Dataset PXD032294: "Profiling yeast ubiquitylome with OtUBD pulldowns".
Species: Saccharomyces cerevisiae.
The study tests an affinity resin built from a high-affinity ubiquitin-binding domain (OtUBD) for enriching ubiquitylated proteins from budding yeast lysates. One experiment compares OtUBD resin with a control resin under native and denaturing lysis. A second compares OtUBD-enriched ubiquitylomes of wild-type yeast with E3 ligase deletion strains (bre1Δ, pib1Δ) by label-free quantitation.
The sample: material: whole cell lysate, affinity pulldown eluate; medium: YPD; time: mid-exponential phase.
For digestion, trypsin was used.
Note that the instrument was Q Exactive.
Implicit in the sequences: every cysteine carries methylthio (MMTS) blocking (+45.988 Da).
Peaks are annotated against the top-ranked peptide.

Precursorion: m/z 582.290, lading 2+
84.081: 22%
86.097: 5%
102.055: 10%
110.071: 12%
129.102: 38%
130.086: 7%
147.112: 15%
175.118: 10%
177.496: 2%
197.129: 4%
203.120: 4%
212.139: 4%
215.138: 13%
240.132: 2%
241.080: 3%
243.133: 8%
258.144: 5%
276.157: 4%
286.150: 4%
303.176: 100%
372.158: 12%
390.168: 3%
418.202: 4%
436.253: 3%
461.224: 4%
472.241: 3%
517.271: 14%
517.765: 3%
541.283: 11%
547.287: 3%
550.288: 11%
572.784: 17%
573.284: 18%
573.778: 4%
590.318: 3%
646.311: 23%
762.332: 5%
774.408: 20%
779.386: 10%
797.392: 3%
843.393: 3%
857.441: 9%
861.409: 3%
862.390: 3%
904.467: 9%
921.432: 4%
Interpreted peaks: 175.118 y1, 303.176 y2, 418.202 y3, 517.271 y4, 646.311 y5, 774.408 y6, 461.224 y7^2, 517.765 y8^2, 243.133 b2, 390.168 b3, 286.150 y2-NH3, 857.441 y7-CH4SO, 372.158 b3-H2O, 843.393 b7-H2O, 102.055 a1, 215.138 a2, 550.288 precursor-CH4SO^2, 573.284 precursor-H2O^2, 573.778 precursor-NH3^2, 240.132 internal-KE-H2O, 258.144 internal-KE, 472.241 internal-KEVD, 84.081 K-NH3 immonium, 86.097 L/I immonium
Proposed peptide: ELM(+15.99)KEVDQR (secure, 99%)
PTMs: oxidation on M3
Chemical formula: C47H82N14O18S
Theoretical neutral mass: 1162.5652 Da
Matched intensity: 65%
Bond coverage: 8 of 8
Taxon: Saccharomyces cerevisiae
Precursor neutral mass: 1162.565 Da
Order taken from the database: none